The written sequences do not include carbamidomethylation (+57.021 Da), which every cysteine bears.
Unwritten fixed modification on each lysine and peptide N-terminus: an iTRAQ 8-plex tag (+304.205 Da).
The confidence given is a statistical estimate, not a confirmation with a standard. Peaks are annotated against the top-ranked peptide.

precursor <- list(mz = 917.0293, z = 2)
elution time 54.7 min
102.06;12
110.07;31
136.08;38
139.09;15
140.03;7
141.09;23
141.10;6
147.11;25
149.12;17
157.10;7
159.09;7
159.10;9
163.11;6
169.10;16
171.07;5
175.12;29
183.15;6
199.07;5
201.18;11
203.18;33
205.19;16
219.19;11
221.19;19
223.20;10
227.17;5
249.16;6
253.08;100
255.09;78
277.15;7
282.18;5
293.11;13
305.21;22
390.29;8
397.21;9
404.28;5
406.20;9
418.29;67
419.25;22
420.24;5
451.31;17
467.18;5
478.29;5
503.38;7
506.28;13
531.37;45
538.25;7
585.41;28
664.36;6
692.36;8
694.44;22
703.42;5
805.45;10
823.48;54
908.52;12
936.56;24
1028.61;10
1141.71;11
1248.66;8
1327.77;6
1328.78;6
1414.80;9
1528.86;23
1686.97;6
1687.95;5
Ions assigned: {"175.12": "y1", "585.41": "y5", "1028.61": "y9", "1141.71": "y10", "1327.77": "y11", "1414.80": "y12", "419.25": "b1", "506.28": "b2", "692.36": "b3", "805.45": "b4", "1248.66": "b8", "1528.86": "b11-17", "478.29": "a2", "664.36": "a3", "908.52": "prec-17^2+", "159.09": "imm(W)", "1328.78": "y11 13C"}
Peptide candidates:
* NSWLLTNDIALIR (prob. 99%)
PTMs: only the fixed ones | Elemental formula: C76[13C]7H137N22[15N]O23 | Precursor mass error: -1.2 ppm | Intensity explained: 20% | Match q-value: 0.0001 | Precursor neutral mass: 1832.044 Da | Residues the ladder does not order: L5-D8, I9-I12

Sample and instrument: The origin of the sample is Penaeus vannamei. Sample conditions: material: hepatopancreas; treatment: white spot syndrome virus infection; time: 12 h post infection. The digesting enzyme was trypsin. The spectra were recorded on Q Exactive HF.